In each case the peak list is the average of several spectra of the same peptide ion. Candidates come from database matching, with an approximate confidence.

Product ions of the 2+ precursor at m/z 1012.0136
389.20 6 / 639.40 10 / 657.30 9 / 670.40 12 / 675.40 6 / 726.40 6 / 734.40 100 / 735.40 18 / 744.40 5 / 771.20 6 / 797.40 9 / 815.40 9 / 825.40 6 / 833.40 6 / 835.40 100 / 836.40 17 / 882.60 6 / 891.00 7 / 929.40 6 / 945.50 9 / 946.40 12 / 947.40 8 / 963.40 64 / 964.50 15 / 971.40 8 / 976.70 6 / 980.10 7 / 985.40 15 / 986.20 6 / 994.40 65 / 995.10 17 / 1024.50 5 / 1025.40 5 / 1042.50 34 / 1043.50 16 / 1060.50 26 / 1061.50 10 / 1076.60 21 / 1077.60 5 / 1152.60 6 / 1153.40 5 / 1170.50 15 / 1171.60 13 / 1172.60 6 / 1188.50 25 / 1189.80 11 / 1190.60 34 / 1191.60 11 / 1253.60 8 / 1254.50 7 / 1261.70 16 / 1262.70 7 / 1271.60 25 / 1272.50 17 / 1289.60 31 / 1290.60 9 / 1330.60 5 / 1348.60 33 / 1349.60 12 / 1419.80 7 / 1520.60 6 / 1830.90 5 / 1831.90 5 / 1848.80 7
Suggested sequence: EIIM(+15.99)TASANIQTPTM(+15.99)TLR, probability 99%
Mods: oxidation on M4 and oxidation on M15
Chemical formula: C84H147N23O30S2
Calculated mass: 2022.0126 Da
Matched intensity: 75%
Backbone bonds with an ion: 12 of 17
Protein's organism: Schizosaccharomyces pombe
Peaks accounted for:
y3	389.20
b6-H2O	657.30
b6	675.40
y6	734.40
y6 13C	735.40
b7-H2O	744.40
b8-H2O	815.40
y15-H2O++	825.40
b8	833.40
y7	835.40
y7 13C	836.40
y16++	891.00
b9-H2O	929.40
y8-H2O	945.50
y8-NH3	946.40
y8	963.40
y8 13C	964.50
b10-H2O	1042.50
b10	1060.50
b10 13C	1061.50
y9	1076.60
y9 13C	1077.60
b11-H2O	1170.50
b11-H2O 13C	1171.60
b11	1188.50
y10	1190.60
y10 13C	1191.60
y11	1261.70
y11 13C	1262.70
b12-H2O	1271.60
b12-H2O 13C	1272.50
b12	1289.60
b12 13C	1290.60
y12-H2O	1330.60
y12	1348.60
y12 13C	1349.60
y13	1419.80
y14	1520.60
b17-H2O	1830.90
b17	1848.80

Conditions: The sample was taken from Schizosaccharomyces pombe. Fragmentation mode: CID. Fragments were measured at unit resolution, so match them within 0.5 m/z.